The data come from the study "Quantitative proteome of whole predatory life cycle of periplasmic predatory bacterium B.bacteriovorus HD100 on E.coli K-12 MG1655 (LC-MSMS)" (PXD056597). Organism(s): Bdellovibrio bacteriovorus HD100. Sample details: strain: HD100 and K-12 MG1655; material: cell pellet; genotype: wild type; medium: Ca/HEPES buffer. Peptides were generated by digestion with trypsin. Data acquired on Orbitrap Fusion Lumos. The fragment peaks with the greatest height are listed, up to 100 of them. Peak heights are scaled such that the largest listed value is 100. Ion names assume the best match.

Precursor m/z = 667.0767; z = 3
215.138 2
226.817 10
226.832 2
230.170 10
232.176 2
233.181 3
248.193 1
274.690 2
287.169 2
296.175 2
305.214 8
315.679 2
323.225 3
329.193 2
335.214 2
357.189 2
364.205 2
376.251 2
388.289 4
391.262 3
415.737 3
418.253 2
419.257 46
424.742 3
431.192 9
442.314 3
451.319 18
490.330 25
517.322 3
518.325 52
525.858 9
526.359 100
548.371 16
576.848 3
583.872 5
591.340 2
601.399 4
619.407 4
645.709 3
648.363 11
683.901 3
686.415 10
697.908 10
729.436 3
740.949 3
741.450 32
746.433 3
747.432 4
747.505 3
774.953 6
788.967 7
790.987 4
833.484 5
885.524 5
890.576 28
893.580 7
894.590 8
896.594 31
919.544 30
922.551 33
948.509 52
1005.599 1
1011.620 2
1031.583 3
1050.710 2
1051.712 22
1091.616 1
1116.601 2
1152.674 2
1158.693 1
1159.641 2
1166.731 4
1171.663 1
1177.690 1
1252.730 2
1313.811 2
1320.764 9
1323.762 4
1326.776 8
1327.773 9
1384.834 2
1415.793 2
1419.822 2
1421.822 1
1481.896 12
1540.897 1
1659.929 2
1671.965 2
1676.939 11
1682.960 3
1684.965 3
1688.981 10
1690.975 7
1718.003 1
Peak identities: {"y1 +K[TMTpro]": 451.319, "y2++ +K[TMTpro]": 442.314, "y4 +PA": 1051.712, "y4++": 526.359, "y5 +D": 1166.731, "y5++": 583.872, "y6 +F": 1313.811, "y7 +A": 1384.834, "y8 +P": 1481.896, "y8++": 741.450, "y9++ +V": 790.987, "b1 +[TMTpro]-N": 419.257, "b2 +V": 518.325, "b4 +PA": 686.415, "b5 +F": 833.484, "b6 +D": 948.509, "b8 +PA": 1116.601, "b9++ +K[TMTpro]": 774.953, "a1": 391.262, "a2": 490.330, "int. PAFD": 431.192, "int. PAK[TMTpro]": 601.399, "cleaved tag": 305.214}
Putative IDs:
* [TMTpro]-NVPAFDPAK[TMTpro]K[TMTpro]	99%
Modifications: a TMTpro tag on the N-terminus, a TMTpro tag on K9 and a TMTpro tag on K10
Precursor mass error: -0.1 ppm
Explained intensity: 52%
Bonds covered: 8 of 9
From protein: Uncharacterized protein (Bd2030, Q6MLI0)
Location: 98-107
Species: Bdellovibrio bacteriovorus
Neutral mass: 1998.208 Da
Order not fixed by the main ion series: P7-A8